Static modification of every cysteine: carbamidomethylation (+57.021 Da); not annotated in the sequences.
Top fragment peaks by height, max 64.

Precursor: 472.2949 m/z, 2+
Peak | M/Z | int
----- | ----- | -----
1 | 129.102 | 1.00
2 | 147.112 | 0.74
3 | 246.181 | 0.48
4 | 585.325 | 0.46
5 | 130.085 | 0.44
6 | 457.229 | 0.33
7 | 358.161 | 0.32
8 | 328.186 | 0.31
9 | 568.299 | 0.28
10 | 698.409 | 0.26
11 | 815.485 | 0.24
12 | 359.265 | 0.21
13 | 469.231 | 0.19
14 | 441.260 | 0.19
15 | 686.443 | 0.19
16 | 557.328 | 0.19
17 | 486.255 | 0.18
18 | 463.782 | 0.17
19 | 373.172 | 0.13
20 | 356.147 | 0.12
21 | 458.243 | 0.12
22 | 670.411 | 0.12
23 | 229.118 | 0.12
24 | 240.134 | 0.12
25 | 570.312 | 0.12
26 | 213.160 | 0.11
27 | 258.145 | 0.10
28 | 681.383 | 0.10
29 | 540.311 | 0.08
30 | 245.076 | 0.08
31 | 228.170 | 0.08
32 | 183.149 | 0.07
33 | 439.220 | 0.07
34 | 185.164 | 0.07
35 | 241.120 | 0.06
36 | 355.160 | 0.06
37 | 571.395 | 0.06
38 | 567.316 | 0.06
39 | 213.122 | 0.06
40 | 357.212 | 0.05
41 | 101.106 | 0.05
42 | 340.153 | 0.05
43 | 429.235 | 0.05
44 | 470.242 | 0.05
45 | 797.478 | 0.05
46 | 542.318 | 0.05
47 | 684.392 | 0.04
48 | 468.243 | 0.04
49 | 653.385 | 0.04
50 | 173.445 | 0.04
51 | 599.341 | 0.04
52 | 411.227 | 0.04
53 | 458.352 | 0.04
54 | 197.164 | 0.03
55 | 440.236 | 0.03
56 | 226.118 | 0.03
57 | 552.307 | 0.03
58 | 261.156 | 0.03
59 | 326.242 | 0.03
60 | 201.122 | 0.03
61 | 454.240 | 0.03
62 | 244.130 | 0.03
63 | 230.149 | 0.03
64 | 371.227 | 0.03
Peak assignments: 147.112 y1 | 246.181 y2 | 359.265 y3 | 686.443 y6 | 815.485 y7 | 258.145 b2 | 373.172 b3 | 486.255 b4 | 585.325 b5 | 698.409 b6 | 797.478 b7 | 129.102 y1-18 | 130.085 y1-17 | 228.170 y2-18 | 240.134 b2-18 | 241.120 b2-17 | 355.160 b3-18 | 356.147 b3-17 | 468.243 b4-18 | 469.231 b4-17 | 567.316 b5-18 | 568.299 b5-17 | 681.383 b6-17 | 101.106 a1 | 230.149 a2 | 557.328 a5 | 670.411 a6 | 463.782 prec-17^2 | 185.164 int. IV-28 | 201.122 int. DI-28 | 213.160 int. IV | 229.118 int. DI | 245.076 int. ED | 326.242 int. IVI | 328.186 int. DIV | 340.153 int. EDI-18 | 358.161 int. EDI | 457.229 int. EDIV
Suggested sequence: KEDIVIVK, near certain, 99%
Precursor error: +0.3 ppm | Share of listed intensity explained: 84% | Taxon: Fusobacterium nucleatum

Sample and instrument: The specimen is from Fusobacterium nucleatum subsp. nucleatum ATCC 23726. Recorded for this sample: strain: ATCC 23726. Proteolysis was carried out with trypsin. MS instrument: Orbitrap Fusion | fragmentation: HCD.